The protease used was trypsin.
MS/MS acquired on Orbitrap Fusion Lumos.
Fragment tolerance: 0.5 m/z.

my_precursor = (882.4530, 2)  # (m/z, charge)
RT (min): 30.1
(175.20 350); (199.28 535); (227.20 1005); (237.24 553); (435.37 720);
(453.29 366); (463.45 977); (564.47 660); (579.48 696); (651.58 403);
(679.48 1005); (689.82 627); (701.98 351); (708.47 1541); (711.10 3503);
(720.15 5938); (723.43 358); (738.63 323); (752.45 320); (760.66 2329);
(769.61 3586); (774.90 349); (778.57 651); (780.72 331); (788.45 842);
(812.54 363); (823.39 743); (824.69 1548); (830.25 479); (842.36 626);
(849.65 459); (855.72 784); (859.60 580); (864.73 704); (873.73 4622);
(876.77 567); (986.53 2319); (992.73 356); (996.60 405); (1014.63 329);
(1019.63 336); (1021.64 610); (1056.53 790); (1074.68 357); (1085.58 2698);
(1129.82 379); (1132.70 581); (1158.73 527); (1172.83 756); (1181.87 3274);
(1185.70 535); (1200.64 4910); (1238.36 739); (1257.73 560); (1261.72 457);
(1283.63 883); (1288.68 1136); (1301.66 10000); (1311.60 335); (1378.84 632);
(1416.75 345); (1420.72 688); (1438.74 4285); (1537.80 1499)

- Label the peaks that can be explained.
  175.20 y1; 579.48 y4; 708.47 y5; 823.39 y6; 986.53 y7; 1085.58 y8; 1200.64 y9; 1301.66 y10; 1438.74 y11; 720.15 y11(2+); 1537.80 y12; 769.61 y12(2+); 227.20 b2; 463.45 b4; 564.47 b5; 679.48 b6; 778.57 b7; 1056.53 b9; 1185.70 b10; 1283.63 y10-H2O; 1420.72 y11-H2O; 711.10 y11-H2O(2+); 199.28 a2; 435.37 a4; 760.66 y12-H2O(2+) or b7-H2O; 873.73 prec-H2O(2+)

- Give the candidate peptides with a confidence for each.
  #1 LIVHTDVYDEFKER	99%